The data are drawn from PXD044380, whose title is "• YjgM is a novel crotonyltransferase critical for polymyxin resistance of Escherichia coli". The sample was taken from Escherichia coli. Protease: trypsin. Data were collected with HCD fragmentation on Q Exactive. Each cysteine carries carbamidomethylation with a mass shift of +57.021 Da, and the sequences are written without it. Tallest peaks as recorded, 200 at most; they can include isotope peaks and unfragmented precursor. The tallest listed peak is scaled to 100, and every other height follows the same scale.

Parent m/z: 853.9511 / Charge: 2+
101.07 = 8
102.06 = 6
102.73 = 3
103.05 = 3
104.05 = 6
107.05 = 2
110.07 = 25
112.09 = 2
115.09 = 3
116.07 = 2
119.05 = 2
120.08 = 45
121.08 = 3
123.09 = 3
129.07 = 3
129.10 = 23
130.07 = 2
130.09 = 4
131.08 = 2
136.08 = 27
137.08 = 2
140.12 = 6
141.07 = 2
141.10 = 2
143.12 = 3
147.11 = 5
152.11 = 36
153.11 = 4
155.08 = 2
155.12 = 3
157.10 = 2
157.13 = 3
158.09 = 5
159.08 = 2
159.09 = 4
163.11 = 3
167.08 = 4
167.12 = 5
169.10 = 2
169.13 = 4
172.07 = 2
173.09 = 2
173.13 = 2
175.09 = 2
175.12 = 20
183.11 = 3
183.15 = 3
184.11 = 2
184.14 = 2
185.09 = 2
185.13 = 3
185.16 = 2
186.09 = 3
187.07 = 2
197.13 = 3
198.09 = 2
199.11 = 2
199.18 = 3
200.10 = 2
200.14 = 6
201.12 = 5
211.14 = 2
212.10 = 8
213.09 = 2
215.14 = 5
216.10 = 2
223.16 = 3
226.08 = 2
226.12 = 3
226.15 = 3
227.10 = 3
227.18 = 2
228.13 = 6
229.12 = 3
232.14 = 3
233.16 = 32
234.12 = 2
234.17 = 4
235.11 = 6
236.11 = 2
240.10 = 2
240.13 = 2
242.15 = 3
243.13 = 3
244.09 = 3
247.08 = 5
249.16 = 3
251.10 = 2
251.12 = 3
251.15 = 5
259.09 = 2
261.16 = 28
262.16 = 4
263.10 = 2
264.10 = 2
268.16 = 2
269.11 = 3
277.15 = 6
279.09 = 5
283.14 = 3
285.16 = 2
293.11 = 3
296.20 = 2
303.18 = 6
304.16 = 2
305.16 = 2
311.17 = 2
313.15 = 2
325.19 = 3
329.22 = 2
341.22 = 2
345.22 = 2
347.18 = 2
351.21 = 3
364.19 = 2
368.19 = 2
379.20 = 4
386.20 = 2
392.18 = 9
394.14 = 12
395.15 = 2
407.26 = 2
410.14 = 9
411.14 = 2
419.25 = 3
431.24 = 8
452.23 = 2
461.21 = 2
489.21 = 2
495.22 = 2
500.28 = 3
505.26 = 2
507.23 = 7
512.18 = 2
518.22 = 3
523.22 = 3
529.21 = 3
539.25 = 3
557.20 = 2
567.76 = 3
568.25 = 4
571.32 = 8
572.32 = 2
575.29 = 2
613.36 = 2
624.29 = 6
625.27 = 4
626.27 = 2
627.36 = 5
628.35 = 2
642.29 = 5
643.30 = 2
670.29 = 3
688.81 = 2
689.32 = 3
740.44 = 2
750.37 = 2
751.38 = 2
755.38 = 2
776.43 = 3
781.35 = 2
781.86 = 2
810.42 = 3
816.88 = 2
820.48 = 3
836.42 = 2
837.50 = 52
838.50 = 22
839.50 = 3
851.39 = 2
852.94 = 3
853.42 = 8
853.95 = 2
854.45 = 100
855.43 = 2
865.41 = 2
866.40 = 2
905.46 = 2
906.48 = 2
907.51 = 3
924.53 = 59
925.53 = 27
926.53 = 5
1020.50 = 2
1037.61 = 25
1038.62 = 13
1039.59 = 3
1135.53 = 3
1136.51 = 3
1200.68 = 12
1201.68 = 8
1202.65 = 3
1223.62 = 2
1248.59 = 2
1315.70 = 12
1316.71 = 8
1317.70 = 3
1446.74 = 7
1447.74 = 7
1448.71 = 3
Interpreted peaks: [(175.12, "y1"), (303.18, "y2"), (431.24, "y3"), (627.36, "y4"), (740.44, "y5"), (837.50, "y6"), (419.25, "y6^2+"), (924.53, "y7"), (1037.61, "y8"), (1200.68, "y9"), (1315.70, "y10"), (1446.74, "y11"), (261.16, "b2"), (507.23, "b4"), (670.29, "b5"), (158.09, "y1-NH3"), (907.51, "y7-NH3"), (489.21, "b4-H2O"), (233.16, "a2"), (642.29, "a5"), (157.10, "int(SP-CO)"), (167.08, "int(SP-H2O)"), (173.13, "int(LS-CO)"), (183.11, "int(LS-H2O)"), (183.15, "int(PL-CO)"), (185.09, "int(SP)"), (201.12, "int(LS)"), (211.14, "int(PL)"), (247.08, "int(MD)"), (249.16, "int(YL-CO)"), (277.15, "int(YL)"), (325.19, "int(K[Crotonyl]Q)"), (364.19, "int(YLS)"), (392.18, "int(DYL)"), (394.14, "int(FMD)"), (407.26, "int(PLK[Crotonyl])"), (410.14, "int(MDY)"), (523.22, "int(MDYL)"), (101.07, "Imm-Q"), (104.05, "Imm-M"), (112.09, "Imm-R-NH3"), (120.08, "Imm-F"), (136.08, "Imm-Y"), (121.08, "Imm-F isotope"), (137.08, "Imm-Y isotope"), (234.17, "a2 isotope"), (262.16, "b2 isotope"), (395.15, "int(FMD) isotope"), (411.14, "int(MDY) isotope"), (838.50, "y6 isotope"), (839.50, "y6 2nd isotope"), (925.53, "y7 isotope"), (926.53, "y7 2nd isotope"), (1038.62, "y8 isotope"), (1201.68, "y9 isotope"), (1316.71, "y10 isotope"), (1317.70, "y10 2nd isotope"), (1447.74, "y11 isotope")]
Possible peptides:
1. LFMDYLSPLK[Crotonyl]QQR - 99%
Molecular formula: C79H123N19O21S
Monoisotopic mass: 1705.8862 Da
Explained intensity: 50%
Source protein: Peptide deformylase (def, P0A6K5)
Position in protein: 142-154
Organism: Escherichia coli
Measured neutral mass: 1705.888 Da
Residues whose order the peaks leave open: L1-F2